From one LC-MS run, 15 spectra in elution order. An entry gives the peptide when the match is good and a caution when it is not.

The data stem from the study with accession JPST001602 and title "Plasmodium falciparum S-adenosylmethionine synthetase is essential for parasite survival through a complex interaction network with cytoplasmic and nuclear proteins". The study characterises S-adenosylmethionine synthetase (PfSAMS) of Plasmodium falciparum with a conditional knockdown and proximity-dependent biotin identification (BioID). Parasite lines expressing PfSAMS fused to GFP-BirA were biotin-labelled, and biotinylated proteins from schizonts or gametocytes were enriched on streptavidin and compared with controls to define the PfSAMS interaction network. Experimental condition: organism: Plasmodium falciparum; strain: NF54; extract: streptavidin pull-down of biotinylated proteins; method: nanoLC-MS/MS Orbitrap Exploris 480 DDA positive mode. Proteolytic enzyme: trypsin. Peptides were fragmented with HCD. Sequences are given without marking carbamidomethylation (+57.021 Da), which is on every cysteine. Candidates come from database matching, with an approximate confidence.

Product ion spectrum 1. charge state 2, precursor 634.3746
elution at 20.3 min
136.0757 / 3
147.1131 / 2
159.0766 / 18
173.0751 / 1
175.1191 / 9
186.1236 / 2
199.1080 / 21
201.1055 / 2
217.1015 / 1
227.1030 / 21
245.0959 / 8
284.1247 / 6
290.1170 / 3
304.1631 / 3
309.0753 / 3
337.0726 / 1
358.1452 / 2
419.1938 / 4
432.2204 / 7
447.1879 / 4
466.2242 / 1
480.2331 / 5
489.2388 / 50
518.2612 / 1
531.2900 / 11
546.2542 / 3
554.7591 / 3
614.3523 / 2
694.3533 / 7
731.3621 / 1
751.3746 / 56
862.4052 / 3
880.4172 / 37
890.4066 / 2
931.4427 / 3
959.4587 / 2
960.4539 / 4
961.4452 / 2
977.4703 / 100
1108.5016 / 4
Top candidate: KNLQAVPQIEK (0.60)
Observed mass: 1266.735 Da
Fragment matches: 147.1131 y(1); 614.3523 y(5)
Likely co-fragmented peptide: SAMPEGYVQER (2+), giving 159.0766 b(2); 175.1191 y(1); 290.1170 b(3); 304.1631 y(2); 432.2204 y(3); 531.2900 y(4); 694.3533 y(5); 751.3746 y(6); 880.4172 y(7); 977.4703 y(8); 1108.5016 y(9)

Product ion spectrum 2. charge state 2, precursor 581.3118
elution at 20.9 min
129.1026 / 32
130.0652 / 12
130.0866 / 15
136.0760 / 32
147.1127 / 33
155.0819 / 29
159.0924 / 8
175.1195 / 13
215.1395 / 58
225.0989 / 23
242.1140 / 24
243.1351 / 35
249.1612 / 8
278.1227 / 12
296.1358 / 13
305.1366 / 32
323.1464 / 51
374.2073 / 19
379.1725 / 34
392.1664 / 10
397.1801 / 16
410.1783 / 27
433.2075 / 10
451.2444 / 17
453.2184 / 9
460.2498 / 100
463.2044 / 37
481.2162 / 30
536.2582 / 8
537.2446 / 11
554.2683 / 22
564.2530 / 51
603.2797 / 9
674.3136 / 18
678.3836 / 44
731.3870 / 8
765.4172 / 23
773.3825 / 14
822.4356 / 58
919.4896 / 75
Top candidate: LEPGSPTYAVK (0.99)
Chemical formula: C53H84N12O17; Bond coverage: 5 of 10; Observed mass: 1160.609 Da; Order not shown by the fragments: L1-E2, P6-V10
Fragment matches: 147.1127 y(1); 678.3836 y(6); 765.4172 y(7); 822.4356 y(8); 919.4896 y(9); 460.2498 y(9)(2+); 243.1351 b(2); 129.1026 y(1)-H2O; 130.0866 y(1)-NH3; 374.2073 y(7)-H2O(2+); 451.2444 y(9)-H2O(2+); 215.1395 a(2); 155.0819 int. PG; 242.1140 int. PGS; 433.2075 int. PTYA; 603.2797 int. PGSPTY; 136.0760 immonium Y

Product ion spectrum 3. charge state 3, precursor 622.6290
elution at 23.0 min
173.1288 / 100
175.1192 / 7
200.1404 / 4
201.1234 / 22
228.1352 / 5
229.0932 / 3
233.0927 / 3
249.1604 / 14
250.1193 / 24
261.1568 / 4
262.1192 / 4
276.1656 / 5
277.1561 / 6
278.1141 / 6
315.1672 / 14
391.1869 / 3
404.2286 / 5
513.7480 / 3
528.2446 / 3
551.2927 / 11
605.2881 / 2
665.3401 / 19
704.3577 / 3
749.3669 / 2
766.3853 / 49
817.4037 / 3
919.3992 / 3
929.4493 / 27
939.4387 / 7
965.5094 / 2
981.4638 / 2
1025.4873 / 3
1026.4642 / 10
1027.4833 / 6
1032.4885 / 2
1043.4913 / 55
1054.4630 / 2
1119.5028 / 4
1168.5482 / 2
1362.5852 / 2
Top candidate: LYLNNESLNNYHDEK (0.90)
Chemical formula: C81H120N22O29; Bond coverage: 7 of 14; Observed mass: 1864.865 Da; Order not shown by the fragments: L1-Y2, L3-N4, N5-E6, N9-Y11, D13-K15
Fragment matches: 391.1869 y(3); 528.2446 y(4); 919.3992 y(7); 1032.4885 y(8); 1119.5028 y(9); 1362.5852 y(11); 277.1561 b(2); 249.1604 a(2)
Likely co-fragmented peptide: SINYTNFQTR (2+), giving 175.1192 y(1); 201.1234 b(2); 315.1672 b(3); 404.2286 y(3); 665.3401 y(5); 766.3853 y(6); 929.4493 y(7); 1043.4913 y(8)

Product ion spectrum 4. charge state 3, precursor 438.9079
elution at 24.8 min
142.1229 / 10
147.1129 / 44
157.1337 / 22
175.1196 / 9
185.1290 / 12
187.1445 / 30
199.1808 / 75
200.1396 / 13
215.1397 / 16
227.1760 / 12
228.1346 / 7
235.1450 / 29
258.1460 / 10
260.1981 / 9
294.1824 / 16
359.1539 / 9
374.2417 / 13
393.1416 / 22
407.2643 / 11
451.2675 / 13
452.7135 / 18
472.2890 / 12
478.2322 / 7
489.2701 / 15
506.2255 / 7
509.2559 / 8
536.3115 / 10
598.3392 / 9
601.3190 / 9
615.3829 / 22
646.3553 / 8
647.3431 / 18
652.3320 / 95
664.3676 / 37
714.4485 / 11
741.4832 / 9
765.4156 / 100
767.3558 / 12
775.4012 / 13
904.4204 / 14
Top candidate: IAIIHNEFTEK (0.99)
Chemical formula: C60H95N15O18; Bond coverage: 6 of 10; Observed mass: 1313.702 Da; Order not shown by the fragments: N6-E10
Fragment matches: 147.1129 y(1); 767.3558 y(6); 904.4204 y(7); 452.7135 y(7)(2+); 509.2559 y(8)(2+); 601.3190 y(10)(2+); 185.1290 b(2); 258.1460 y(2)-H2O; 157.1337 a(2)
Likely co-fragmented peptide: LLYDNLK (2+), giving 227.1760 b(2); 260.1981 y(2); 374.2417 y(3); 489.2701 y(4); 652.3320 y(5); 765.4156 y(6)

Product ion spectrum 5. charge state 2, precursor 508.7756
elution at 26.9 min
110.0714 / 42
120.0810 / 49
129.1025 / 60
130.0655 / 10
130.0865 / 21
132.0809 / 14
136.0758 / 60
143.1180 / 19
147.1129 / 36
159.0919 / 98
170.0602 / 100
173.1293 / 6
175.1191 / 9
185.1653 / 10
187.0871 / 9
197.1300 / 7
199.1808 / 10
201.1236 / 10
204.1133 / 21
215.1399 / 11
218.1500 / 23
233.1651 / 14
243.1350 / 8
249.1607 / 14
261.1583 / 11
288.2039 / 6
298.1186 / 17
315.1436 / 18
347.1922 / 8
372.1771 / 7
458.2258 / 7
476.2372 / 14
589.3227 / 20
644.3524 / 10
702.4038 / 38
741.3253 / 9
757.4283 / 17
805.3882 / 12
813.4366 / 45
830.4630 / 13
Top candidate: WQIIEEAK (0.99)
Chemical formula: C47H73N11O14; Bond coverage: 7 of 7; Observed mass: 1015.537 Da; Order not shown by the fragments: none
Fragment matches: 147.1129 y(1); 218.1500 y(2); 347.1922 y(3); 476.2372 y(4); 589.3227 y(5); 702.4038 y(6); 830.4630 y(7); 315.1436 b(2); 129.1025 y(1)-H2O; 130.0865 y(1)-NH3; 201.1236 y(2)-NH3; 458.2258 y(4)-H2O; 813.4366 y(7)-NH3; 298.1186 b(2)-NH3; 215.1399 int. IE-CO; 243.1350 int. IE; 372.1771 int. IEE; 159.0919 immonium W

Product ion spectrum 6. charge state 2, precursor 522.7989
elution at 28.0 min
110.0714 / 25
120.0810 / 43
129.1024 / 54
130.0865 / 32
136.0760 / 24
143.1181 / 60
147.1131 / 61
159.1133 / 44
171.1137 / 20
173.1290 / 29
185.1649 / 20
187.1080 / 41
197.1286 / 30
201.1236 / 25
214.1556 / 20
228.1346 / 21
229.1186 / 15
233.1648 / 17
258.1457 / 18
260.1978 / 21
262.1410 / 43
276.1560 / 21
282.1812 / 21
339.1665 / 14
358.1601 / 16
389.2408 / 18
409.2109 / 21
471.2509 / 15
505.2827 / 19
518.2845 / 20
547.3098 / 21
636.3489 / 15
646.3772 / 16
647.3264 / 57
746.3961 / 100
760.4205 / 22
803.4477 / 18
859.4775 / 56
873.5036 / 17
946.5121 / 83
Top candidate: QINAINIMK (0.90)
Chemical formula: C45H81N13O13S; Bond coverage: 3 of 8; Observed mass: 1043.583 Da; Order not shown by the fragments: Q1-I2, N3-I5, N6-M8
Fragment matches: 147.1131 y(1); 505.2827 y(4); 803.4477 y(7); 129.1024 y(1)-H2O; 130.0865 y(1)-NH3; 339.1665 b(3)-NH3; 636.3489 b(6)-H2O; 214.1556 a(2)

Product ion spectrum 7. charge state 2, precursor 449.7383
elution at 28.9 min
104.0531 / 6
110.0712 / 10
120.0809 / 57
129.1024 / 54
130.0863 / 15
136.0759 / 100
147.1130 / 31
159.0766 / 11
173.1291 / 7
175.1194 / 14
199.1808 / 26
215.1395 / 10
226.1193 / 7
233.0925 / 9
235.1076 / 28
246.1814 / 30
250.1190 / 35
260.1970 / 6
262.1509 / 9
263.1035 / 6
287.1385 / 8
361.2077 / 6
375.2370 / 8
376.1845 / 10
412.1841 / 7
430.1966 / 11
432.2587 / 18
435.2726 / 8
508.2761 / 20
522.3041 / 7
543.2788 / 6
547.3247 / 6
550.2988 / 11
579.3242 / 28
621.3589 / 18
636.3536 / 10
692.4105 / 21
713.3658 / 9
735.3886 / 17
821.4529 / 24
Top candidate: NYLFDVK (0.70); else NYIFDVK (0.30)
Observed mass: 897.462 Da
Fragment matches (top candidate): 147.1130 y(1); 246.1814 y(2); 361.2077 y(3); 508.2761 y(4); 621.3589 y(5); 129.1024 y(1)-H2O; 130.0863 y(1)-NH3; 250.1190 a(2); 235.1076 int. FD-CO; 263.1035 int. FD; 376.1845 int. LFD; 120.0809 immonium F; 136.0759 immonium Y

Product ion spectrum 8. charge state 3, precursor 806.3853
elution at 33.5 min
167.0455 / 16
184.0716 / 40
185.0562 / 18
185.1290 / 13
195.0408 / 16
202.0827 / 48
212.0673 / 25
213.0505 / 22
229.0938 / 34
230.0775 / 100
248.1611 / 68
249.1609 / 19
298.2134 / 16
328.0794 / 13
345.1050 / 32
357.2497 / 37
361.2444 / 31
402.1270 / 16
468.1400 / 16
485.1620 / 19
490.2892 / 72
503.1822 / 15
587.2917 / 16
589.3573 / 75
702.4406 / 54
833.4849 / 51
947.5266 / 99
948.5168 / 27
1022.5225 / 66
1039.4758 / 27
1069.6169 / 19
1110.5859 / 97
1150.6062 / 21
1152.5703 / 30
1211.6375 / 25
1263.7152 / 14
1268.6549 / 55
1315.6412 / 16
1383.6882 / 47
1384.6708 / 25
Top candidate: NNEEENNYFIKPYFEEPLK (0.90)
Chemical formula: C111H157N25O36; Bond coverage: 5 of 18; Observed mass: 2416.134 Da; Order not shown by the fragments: E3-F9, P12-E16, P17-K19
Fragment matches: 357.2497 y(3); 1022.5225 y(8); 1150.6062 y(9); 1263.7152 y(10); 229.0938 b(2); 212.0673 b(2)-NH3

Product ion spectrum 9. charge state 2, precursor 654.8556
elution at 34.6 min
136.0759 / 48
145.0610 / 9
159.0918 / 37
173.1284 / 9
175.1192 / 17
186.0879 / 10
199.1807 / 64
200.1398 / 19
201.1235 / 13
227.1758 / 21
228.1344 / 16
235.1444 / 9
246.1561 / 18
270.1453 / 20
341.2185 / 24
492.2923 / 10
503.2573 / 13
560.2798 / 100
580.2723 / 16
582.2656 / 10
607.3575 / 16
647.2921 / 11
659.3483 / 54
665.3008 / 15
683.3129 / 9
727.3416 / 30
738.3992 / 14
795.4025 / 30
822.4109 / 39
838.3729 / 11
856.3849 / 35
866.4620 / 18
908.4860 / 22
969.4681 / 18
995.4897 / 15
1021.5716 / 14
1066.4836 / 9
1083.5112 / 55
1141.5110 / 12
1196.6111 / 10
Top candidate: LSLEQMGVLYR (0.99)
Chemical formula: C58H97N15O17S; Bond coverage: 5 of 10; Observed mass: 1307.697 Da; Order not shown by the fragments: L1-S2, L3-E4, G7-Y10
Fragment matches: 175.1192 y(1); 607.3575 y(5); 738.3992 y(6); 866.4620 y(7); 201.1235 b(2); 173.1284 a(2); 136.0759 immonium Y
Likely co-fragmented peptide: IINIEFGNFDK (2+), giving 227.1758 b(2); 341.2185 b(3); 580.2723 y(5); 727.3416 y(6); 856.3849 y(7); 969.4681 y(8); 1083.5112 y(9)

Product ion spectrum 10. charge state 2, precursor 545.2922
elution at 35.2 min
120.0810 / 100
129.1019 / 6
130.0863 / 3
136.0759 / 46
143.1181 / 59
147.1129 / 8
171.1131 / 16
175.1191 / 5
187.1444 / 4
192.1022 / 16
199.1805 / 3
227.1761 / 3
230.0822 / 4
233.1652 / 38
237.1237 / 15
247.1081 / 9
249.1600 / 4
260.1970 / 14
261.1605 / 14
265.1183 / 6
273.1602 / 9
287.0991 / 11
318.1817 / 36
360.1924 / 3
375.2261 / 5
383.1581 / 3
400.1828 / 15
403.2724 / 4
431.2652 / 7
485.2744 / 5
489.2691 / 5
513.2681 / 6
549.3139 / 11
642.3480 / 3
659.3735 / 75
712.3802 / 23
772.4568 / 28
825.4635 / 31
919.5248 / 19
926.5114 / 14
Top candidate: YTLYNFLR (0.99)
Chemical formula: C53H76N12O13; Bond coverage: 5 of 7; Observed mass: 1088.570 Da; Order not shown by the fragments: N5-L7
Fragment matches: 175.1191 y(1); 549.3139 y(4); 712.3802 y(5); 825.4635 y(6); 926.5114 y(7); 265.1183 b(2); 247.1081 b(2)-H2O; 360.1924 b(3)-H2O; 237.1237 a(2); 120.0810 immonium F; 136.0759 immonium Y
Likely co-fragmented peptide: GIFIIGNDLK (2+), giving 147.1129 y(1); 171.1131 b(2); 260.1970 y(2); 318.1817 b(3); 375.2261 y(3); 431.2652 b(4); 489.2691 y(4); 659.3735 y(6); 772.4568 y(7); 919.5248 y(8)

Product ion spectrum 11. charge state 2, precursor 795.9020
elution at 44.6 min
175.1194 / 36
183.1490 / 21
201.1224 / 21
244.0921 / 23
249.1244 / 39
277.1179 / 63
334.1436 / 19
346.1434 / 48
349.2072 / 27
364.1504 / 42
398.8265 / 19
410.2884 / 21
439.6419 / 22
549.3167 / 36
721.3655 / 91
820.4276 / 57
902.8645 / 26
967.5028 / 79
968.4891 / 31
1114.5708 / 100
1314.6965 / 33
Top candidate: FESLFFVGDFNIR (0.99)
Chemical formula: C77H107N17O20; Bond coverage: 8 of 12; Observed mass: 1589.789 Da; Order not shown by the fragments: F1-E2, G8-D9, F10-I12
Fragment matches: 175.1194 y(1); 549.3167 y(4); 721.3655 y(6); 820.4276 y(7); 967.5028 y(8); 1114.5708 y(9); 1314.6965 y(11); 277.1179 b(2); 364.1504 b(3); 346.1434 b(3)-H2O; 249.1244 a(2); 201.1224 int. SL

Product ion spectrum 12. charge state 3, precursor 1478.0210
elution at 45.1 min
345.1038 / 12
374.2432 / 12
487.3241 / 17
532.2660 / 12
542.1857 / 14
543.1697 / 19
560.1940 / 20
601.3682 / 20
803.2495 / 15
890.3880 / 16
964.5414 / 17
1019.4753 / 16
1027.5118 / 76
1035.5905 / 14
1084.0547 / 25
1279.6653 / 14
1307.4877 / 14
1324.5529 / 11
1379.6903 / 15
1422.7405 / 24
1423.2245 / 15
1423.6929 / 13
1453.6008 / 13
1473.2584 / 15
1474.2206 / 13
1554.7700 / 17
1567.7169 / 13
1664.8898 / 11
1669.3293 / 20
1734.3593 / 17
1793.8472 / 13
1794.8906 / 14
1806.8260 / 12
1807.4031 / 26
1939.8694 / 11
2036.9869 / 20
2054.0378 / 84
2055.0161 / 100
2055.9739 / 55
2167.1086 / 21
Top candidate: NTNDDMEFEDIYTSSINYLLPEYNKEEEASYLNLINK (0.90)
Chemical formula: C195H291N45O71S; Bond coverage: 11 of 36; Observed mass: 4431.041 Da; Order not shown by the fragments: N1-D5, M6-I11, S14-L19, P21-E28, S30-L32, I35-K37
Fragment matches: 374.2432 y(3); 487.3241 y(4); 601.3682 y(5); 964.5414 y(8); 1035.5905 y(9); 2054.0378 y(17); 1027.5118 y(17)(2+); 2167.1086 y(18); 1084.0547 y(18)(2+); 1422.7405 y(24)(2+); 1473.2584 y(25)(2+); 1554.7700 y(26)(2+); 560.1940 b(5); 2036.9869 y(17)-NH3; 542.1857 b(5)-H2O; 543.1697 b(5)-NH3; 803.2495 b(7)-NH3; 1307.4877 b(11)-NH3; 345.1038 int. NDD

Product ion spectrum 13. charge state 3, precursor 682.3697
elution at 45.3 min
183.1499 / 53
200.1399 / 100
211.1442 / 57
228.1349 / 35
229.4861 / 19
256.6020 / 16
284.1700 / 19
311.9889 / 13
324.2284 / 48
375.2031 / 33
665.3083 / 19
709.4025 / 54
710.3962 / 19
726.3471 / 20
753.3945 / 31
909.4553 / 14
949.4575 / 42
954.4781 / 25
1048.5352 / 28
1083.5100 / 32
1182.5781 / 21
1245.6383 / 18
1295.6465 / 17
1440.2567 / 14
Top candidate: NIFLNVVMEYIPQTVHK (0.90)
Chemical formula: C95H149N23O25S; Bond coverage: 5 of 16; Observed mass: 2044.087 Da; Order not shown by the fragments: N1-I2, L4-V7, M8-I11, P12-V15, H16-K17
Fragment matches: 284.1700 y(2); 709.4025 y(6); 1245.6383 y(10); 228.1349 b(2); 375.2031 b(3); 200.1399 a(2)

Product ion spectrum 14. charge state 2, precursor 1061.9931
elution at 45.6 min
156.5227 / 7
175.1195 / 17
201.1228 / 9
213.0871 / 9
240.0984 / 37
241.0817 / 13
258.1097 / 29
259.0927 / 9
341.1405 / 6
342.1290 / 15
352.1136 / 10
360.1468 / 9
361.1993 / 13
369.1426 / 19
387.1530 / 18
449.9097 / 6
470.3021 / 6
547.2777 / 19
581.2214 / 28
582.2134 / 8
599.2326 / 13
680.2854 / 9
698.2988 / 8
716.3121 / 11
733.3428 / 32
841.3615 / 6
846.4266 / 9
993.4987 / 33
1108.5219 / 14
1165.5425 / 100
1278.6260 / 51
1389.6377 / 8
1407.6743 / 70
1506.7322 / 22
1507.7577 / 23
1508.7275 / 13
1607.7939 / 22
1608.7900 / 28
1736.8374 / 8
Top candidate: EQEETVEIGDFLGEWWR (0.99)
Chemical formula: C96H135N23O32; Bond coverage: 14 of 16; Observed mass: 2121.972 Da; Order not shown by the fragments: E1-Q2, G13-E14
Fragment matches: 175.1195 y(1); 361.1993 y(2); 547.2777 y(3); 733.3428 y(5); 846.4266 y(6); 993.4987 y(7); 1108.5219 y(8); 1165.5425 y(9); 1278.6260 y(10); 1407.6743 y(11); 1506.7322 y(12); 1607.7939 y(13); 1736.8374 y(14); 258.1097 b(2); 387.1530 b(3); 716.3121 b(6); 240.0984 b(2)-H2O; 241.0817 b(2)-NH3; 369.1426 b(3)-H2O; 599.2326 b(5)-H2O; 698.2988 b(6)-H2O; 201.1228 int. TV; 259.0927 int. EE; 1608.7900 y(13) 13C

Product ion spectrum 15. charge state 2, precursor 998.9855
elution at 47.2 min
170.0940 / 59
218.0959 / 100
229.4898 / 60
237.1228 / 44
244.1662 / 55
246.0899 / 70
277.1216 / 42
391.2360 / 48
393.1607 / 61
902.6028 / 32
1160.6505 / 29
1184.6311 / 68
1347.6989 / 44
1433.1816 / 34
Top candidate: NMFEQYGYVVEVFFPK (0.90)
Chemical formula: C97H133N19O25S; Bond coverage: 6 of 15; Observed mass: 1995.956 Da; Order not shown by the fragments: N1-M2, E4-Q5, G7-F13, P15-K16
Fragment matches: 244.1662 y(2); 391.2360 y(3); 1184.6311 y(10); 1347.6989 y(11); 246.0899 b(2); 393.1607 b(3); 218.0959 a(2)